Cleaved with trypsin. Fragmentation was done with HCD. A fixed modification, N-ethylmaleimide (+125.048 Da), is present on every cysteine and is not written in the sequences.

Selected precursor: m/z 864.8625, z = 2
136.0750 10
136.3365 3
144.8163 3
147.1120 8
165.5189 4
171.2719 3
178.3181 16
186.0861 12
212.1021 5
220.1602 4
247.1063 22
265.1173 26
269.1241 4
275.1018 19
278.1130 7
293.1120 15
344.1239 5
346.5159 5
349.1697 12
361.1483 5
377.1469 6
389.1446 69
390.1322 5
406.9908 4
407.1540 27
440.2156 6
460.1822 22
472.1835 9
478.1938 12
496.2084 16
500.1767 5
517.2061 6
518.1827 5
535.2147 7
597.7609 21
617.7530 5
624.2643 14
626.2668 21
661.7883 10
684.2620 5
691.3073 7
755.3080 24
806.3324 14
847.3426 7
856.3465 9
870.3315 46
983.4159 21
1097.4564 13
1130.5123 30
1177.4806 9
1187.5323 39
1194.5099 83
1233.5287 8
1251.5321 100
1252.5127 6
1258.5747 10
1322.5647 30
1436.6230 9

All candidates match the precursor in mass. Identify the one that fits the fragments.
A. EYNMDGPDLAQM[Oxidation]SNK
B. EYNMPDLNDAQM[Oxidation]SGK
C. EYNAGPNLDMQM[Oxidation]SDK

C = EYNAGPNLDMQM[Oxidation]SDK.

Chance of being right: 0.99
Ion assignments:
- 136.08: Y immonium
- 147.11: y1
- 186.09: internal NA
- 212.10: internal PN
- 265.12: a2
- 269.12: internal GPN
- 275.10: b2-H2O
- 278.11: internal YN
- 293.11: b2
- 349.17: y3
- 389.14: b3-H2O
- 390.13: b3-NH3
- 407.15: b3
- 440.22: internal PNLD
- 460.18: b4-H2O
- 478.19: b4
- 496.21: y4
- 517.21: b5-H2O
- 518.18: b5-NH3
- 535.21: b5
- 597.76: y10(2+)
- 617.75: y11-NH3(2+)
- 624.26: y5
- 626.27: y11(2+)
- 661.79: y12(2+)
- 691.31: y6-CH4SO
- 755.31: y6
- 806.33: y7-CH4SO
- 856.35: p-NH3(2+)
- 870.33: y7
- 983.42: y8
- 1097.46: y9
- 1130.51: y10-CH4SO
- 1177.48: y10-NH3
- 1187.53: y11-CH4SO
- 1194.51: y10
- 1233.53: b11
- 1251.53: y11
- 1258.57: y12-CH4SO
- 1322.56: y12
- 1436.62: y13